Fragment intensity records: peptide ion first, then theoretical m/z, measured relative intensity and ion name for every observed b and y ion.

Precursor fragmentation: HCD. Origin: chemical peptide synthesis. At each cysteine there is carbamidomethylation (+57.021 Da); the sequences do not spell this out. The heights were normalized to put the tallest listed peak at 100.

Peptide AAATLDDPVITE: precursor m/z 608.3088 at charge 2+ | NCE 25
143.081	7	b2
148.060	34	y1
214.119	11	b3
249.108	100	y2
315.166	5	b4
362.192	8	y3
428.250	4	b5
543.277	4	b6
558.313	5	y5
658.304	10	b7
673.340	1	y6
755.357	3	b8
788.367	2	y7
854.425	25	b9
901.451	2	y8
967.509	19	b10
1068.557	4	b11

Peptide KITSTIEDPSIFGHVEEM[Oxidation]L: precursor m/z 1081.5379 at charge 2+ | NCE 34
132.102	4	y1
242.186	37	b2
279.137	30	y2
343.234	46	b3
408.180	12	y3
430.266	12	b4
531.314	31	b5
537.222	3	y4
636.291	11	y5
644.398	37	b6
763.896	32	b14²⁺
773.350	20	y6
773.440	17	b7
813.430	10	b15²⁺
830.371	36	y7
877.952	18	b16²⁺
888.467	100	b8
942.473	14	b17²⁺
977.440	31	y8
1015.991	5	b18²⁺
1072.552	16	b10
1090.524	5	y9
1185.636	14	b11
1274.609	42	y11
1332.705	5	b12
1518.678	4	y13

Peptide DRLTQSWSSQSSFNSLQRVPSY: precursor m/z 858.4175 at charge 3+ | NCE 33
182.081	17	y1
269.113	26	y2
272.135	11	b2
366.166	100	y3
385.219	13	b3
444.222	4	b7²⁺
465.234	8	y4
486.267	7	b4
487.738	4	b8²⁺
531.254	2	b9²⁺
614.326	19	b5
621.336	23	y5
638.799	5	b11²⁺
701.358	21	b6
749.394	24	y6
856.387	2	b15²⁺
862.478	13	y7
887.437	22	b7
949.510	15	y8
974.469	12	b8
1055.009	77	b18²⁺
1061.501	10	b9
1063.553	14	y9
1104.543	15	b19²⁺
1189.560	6	b10
1210.621	6	y10
1276.592	3	b11
1297.654	4	y11
1384.686	4	y12

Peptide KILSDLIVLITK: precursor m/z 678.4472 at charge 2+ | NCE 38
147.113	36	y1
242.186	21	b2
248.160	100	y2
355.270	13	b3
361.245	35	y3
441.787	3	b8²⁺
474.329	40	y4
557.329	9	b5
573.397	25	y5
670.413	29	b6
686.481	7	y6
783.497	56	b7
799.565	6	y7
882.566	56	b8
914.592	6	y8
995.650	34	b9
1001.624	20	y9
1108.734	6	b10
1114.708	32	y10
1227.792	8	y11

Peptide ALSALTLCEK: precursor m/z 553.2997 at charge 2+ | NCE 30
147.113	15	y1
185.128	58	b2
272.160	24	b3
276.155	7	y2
343.198	11	b4
382.205	6	y6²⁺
436.186	25	y3
456.282	3	b5
461.239	6	y8²⁺
517.781	2	y9²⁺
549.270	21	y4
557.329	2	b6
650.318	58	y5
763.402	45	y6
834.439	23	y7
921.471	100	y8

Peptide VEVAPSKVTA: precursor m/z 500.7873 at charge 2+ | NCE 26
191.103	100	y2
229.118	80	b2
301.679	16	y6²⁺
328.187	28	b3
399.224	11	b4
418.266	2	y4
602.351	72	y6
673.388	35	y7
711.404	3	b7
772.456	49	y8
901.499	5	y9
911.520	6	b9

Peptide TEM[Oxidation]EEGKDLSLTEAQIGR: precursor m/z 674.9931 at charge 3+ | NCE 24
175.119	20	y1
231.098	28	b2
232.140	28	y2
345.224	21	y3
387.709	24	y7²⁺
444.251	17	y8²⁺
473.283	30	y4
544.320	70	y5
568.742	26	b10²⁺
673.363	75	y6
758.902	16	y14²⁺
774.410	100	y7
823.423	27	y15²⁺
887.495	19	y8
896.941	51	y16²⁺
974.527	19	y9
1136.478	23	b10

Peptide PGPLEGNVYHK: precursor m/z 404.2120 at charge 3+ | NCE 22
147.113	15	y1
155.081	36	b2
224.121	4	y3²⁺
252.134	7	b3
273.655	13	y4²⁺
284.172	15	y2
330.677	16	y5²⁺
359.188	38	y6²⁺
365.218	55	b4
423.709	6	y7²⁺
447.235	70	y3
480.251	6	y8²⁺
494.261	29	b5
528.777	95	y9²⁺
532.762	6	b10²⁺
546.303	33	y4
551.282	14	b6
557.288	100	y10²⁺
660.346	10	y5
665.325	23	b7
717.368	26	y6
764.394	5	b8
846.410	10	y7
927.457	3	b9
959.495	6	y8

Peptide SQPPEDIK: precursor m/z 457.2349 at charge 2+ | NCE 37
147.113	38	y1
216.098	46	b2
260.197	29	y2
349.690	7	y6²⁺
375.224	11	y3
504.266	3	y4
601.319	60	y5
698.372	100	y6